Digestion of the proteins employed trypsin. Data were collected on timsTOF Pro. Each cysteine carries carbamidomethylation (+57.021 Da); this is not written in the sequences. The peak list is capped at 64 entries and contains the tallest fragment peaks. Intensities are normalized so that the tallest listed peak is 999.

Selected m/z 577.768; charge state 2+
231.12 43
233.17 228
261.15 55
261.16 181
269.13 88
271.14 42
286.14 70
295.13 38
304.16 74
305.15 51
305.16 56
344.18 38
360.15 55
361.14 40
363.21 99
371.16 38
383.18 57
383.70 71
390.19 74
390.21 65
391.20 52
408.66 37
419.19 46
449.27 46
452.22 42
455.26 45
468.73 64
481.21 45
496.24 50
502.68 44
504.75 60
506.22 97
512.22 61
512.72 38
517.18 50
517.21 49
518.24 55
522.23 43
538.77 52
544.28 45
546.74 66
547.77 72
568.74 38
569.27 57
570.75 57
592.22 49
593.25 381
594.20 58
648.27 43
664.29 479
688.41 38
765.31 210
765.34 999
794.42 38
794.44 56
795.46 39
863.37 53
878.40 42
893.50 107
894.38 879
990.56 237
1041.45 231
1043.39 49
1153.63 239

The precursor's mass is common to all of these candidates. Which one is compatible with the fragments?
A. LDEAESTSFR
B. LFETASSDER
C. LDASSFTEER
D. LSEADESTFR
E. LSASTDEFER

B
Matched ions (b and y): 1 for A, 11 for B, 2 for C, 1 for D and 2 for E.

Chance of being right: 0.99
Annotation:
a2+	233.17
b2+	261.16
y2+	304.16
internal-ASSD	361.14
y7++	383.18
b3+	390.21
y3+	419.19
y4+	506.22
y9-H2O++	512.22
y9-NH3++	512.72
b5-H2O+	544.28
y5+	593.25
y6+	664.29
y7+	765.34
y8+	894.38
y9+	1041.45